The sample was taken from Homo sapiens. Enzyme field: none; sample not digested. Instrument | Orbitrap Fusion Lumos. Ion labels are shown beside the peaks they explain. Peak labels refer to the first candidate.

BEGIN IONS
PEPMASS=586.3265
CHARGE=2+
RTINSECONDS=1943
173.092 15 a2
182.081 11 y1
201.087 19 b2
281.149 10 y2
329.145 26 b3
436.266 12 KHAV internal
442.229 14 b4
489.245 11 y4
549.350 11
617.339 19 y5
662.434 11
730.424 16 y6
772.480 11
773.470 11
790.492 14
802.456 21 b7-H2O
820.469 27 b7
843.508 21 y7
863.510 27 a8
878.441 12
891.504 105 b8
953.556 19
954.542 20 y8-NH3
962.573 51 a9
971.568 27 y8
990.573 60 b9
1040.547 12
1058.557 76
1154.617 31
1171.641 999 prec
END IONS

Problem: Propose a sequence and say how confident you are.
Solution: AEQLIKHAVY
Posterior probability: 0.99

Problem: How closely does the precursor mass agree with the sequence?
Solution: Computed m/z 586.3271, giving -1.1 ppm error.